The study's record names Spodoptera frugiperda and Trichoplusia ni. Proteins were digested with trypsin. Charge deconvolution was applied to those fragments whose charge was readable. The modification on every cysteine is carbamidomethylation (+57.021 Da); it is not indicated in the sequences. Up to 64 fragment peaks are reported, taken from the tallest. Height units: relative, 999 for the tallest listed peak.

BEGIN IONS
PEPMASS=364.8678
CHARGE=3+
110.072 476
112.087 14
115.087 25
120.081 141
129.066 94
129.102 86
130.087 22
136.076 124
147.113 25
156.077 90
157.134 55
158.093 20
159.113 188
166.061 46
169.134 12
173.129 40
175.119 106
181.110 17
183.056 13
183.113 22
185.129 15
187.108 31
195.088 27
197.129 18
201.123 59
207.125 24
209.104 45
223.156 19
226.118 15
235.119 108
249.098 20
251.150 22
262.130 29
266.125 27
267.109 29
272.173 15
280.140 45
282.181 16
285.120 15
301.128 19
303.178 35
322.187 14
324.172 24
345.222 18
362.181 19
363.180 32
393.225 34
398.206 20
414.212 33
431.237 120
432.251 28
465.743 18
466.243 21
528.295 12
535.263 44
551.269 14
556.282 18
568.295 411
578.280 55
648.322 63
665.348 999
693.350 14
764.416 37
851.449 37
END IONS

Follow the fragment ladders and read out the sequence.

The precursor ion (m/z 364.8678, charge 3+) has a neutral mass of 1091.582 Da.

From a start of water plus a proton (19.018), the y ions read from the C-terminal end:
y1 175.119: +156.101 = R
y2 303.178: +128.059 = Q
y3 431.237: +128.059 = Q
y4 568.295: +137.058 = H
y5 665.348: +97.053 = P
y6 764.416: +99.068 = V
y7 851.449: +87.033 = S
Mass difference, last y ion to MH+: 241.14 = possibly L/I + Q (order not shown)

That gives <241.14>SVPHQQR; these steps do not settle the rest.

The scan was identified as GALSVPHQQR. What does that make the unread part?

GAL weighs 241.143, for the gap of 241.14.
Whole peptide: calculated 1091.584 Da, measured 1091.582.

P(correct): 99%
Ion assignments:
665.35: y5
110.07: Imm-H
568.30: y4
159.11: internal SV-CO
431.24: y3
235.12: internal PH
175.12: y1
129.07: b2
648.32: y5-NH3
201.12: internal LS
157.13: internal AL-CO
173.13: internal LS-CO
851.45: y7
764.42: y6
303.18: y2
414.21: y3-NH3
363.18: internal PHQ
187.11: internal SV
266.13: internal HQ
207.13: internal PH-CO
183.11: internal LS-H2O
158.09: y1-NH3
197.13: internal VP
185.13: internal AL
112.09: Imm-R-NH3
551.27: y4-NH3
169.13: internal VP-CO